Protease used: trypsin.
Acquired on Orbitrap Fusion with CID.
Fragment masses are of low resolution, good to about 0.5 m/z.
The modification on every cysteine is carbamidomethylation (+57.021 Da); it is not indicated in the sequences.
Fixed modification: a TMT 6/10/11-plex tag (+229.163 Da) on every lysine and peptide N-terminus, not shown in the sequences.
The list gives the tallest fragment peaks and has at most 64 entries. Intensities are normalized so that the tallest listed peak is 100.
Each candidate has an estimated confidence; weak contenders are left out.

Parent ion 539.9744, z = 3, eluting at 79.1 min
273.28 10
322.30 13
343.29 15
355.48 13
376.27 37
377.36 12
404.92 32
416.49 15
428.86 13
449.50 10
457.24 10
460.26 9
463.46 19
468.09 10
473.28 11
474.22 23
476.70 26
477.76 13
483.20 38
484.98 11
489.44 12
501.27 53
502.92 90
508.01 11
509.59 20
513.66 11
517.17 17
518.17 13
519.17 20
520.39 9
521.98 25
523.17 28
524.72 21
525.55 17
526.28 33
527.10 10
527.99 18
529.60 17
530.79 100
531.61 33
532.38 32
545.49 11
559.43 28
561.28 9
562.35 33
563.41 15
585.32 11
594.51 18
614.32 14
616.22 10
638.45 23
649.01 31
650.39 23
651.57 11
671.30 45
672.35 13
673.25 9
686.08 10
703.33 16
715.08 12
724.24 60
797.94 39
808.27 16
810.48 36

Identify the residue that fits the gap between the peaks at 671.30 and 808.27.
Difference 136.97, in line with histidine (H) (residue mass 137.06).

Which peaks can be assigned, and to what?
501.27,y4
614.32,y5 +L
671.30,y6 +G
808.27,y7 +H
404.92,y7(2+)
484.98,y8(2+) +C
638.45,y11(2+) +PPL
343.29,b1 +L
650.39,b4 +PPL
810.48,b5 +C
474.22,b6(2+) +H
502.92,b7(2+) +G
559.43,b8(2+) +L
651.57,b4 isotope
672.35,y6 isotope

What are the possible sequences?
LPPLCHGLPTQR
Estimated confidence: 0.98

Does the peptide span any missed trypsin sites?
None were missed.

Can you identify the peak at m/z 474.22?
m/z 474.22 = b6(2+); the first 6 residues (LPPLCH), charge 2+.